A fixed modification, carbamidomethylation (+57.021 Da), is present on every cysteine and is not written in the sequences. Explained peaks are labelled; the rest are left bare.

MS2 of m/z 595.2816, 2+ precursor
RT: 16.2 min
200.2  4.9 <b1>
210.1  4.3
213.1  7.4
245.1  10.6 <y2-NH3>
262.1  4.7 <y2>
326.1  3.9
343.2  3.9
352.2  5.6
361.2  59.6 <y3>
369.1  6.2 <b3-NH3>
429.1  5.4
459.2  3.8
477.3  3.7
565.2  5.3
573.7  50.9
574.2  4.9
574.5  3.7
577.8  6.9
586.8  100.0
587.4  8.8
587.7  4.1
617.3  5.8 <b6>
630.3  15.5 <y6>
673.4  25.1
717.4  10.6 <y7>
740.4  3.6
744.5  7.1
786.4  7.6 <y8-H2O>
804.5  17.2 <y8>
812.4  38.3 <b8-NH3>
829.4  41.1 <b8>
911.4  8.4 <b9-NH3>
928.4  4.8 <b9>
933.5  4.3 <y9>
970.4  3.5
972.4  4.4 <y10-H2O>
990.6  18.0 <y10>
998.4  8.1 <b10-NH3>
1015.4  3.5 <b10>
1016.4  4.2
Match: (carb)-RGESSGPDVSR, probability 0.85
Modified residues: carbamylation on the N-terminus | Theoretical neutral mass: 1188.5483 Da | Precursor mass error: +0.3 ppm | Explained intensity: 51% | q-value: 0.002 | Order not shown by the fragments: P7-D8

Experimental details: The peptides result from digestion with trypsin. Acquired with HCD fragmentation. Fragment tolerance: 0.5 m/z.